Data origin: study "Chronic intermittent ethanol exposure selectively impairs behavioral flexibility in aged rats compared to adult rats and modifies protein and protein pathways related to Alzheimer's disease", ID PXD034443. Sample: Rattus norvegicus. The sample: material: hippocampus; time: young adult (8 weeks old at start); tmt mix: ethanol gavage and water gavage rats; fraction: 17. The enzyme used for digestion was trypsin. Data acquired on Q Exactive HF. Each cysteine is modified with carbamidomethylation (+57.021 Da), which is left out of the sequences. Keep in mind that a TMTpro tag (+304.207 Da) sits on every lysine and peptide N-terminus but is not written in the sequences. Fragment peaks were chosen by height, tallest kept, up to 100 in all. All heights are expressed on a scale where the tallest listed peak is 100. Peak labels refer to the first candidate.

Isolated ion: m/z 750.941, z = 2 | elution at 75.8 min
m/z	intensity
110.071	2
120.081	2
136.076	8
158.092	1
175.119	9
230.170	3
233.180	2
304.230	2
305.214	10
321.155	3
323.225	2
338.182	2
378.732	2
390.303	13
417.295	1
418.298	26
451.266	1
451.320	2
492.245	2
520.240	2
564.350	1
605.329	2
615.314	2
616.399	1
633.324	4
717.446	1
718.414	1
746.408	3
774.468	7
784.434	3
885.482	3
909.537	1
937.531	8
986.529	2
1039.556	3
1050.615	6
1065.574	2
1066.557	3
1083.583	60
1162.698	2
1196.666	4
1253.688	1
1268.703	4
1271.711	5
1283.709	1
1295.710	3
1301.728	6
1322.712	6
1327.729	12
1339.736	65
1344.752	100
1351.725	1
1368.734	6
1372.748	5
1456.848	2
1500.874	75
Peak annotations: 175.12 (y1 +R), 338.18 (y2 +Y), 451.27 (y3 +I), 564.35 (y4 +L), 784.43 (y6 +GY), 885.48 (y7 +T), 986.53 (y8 +T), 1083.58 (y9 +P), 418.30 (b1 +L), 616.40 (b3 +PT), 717.45 (b4 +T), 774.47 (b5 +G), 937.53 (b6 +Y), 1050.62 (b7 +L), 158.09 (y1-17), 321.16 (y2-17), 1065.57 (y9-18), 1066.56 (y9-17), 390.30 (a1), 909.54 (a6), 1500.87 (precursor), 520.24 (internal PTTGY), 633.32 (internal PTTGYL), 136.08 (Imm-Y), 305.21 (tag ion)
Match: LPTTGYLIYR [0.99]
Molecular formula: C65[13C]7H114N14[15N]2O18
Intensity explained: 50%
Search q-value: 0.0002
Protein match: Ras and Rab interactor 1 (Rin1, P97680)
Position in protein: 693-702
Taxon: Rattus norvegicus
Residues the ladder does not order: none